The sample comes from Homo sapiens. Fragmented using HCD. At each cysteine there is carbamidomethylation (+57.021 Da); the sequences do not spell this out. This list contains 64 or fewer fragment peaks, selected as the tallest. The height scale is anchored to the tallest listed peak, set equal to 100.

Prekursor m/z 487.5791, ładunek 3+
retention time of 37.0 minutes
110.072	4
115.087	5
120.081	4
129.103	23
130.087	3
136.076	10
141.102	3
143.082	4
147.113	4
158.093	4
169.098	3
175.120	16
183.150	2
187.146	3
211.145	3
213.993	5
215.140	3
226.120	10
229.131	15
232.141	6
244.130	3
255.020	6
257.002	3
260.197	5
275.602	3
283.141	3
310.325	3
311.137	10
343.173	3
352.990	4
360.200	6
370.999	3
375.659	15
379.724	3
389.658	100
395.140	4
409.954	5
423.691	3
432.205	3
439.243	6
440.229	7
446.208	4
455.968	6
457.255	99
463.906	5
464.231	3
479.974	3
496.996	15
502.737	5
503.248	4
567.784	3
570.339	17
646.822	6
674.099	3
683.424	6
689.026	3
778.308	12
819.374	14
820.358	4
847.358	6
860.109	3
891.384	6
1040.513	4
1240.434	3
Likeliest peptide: HN(+0.98)SFQIYIPQGR, probability 55%; HNSFQ(+0.98)IYIPQGR, probability 25%; HNSFQ(+0.98)YIIPQGR, probability 10%
Measured neutral mass: 1459.715 Da
Matched peaks for the leading candidate: 110.07 -> imm(H), 120.08 -> imm(F), 136.08 -> imm(Y), 158.09 -> y1-17, 175.12 -> y1, 229.13 -> y4^2, 232.14 -> y2, 283.14 -> internal PQG, 343.17 -> y3-17, 360.20 -> y3, 439.24 -> y4-18, 440.23 -> y4-17, 446.21 -> b7^2, 457.26 -> y4, 570.34 -> y5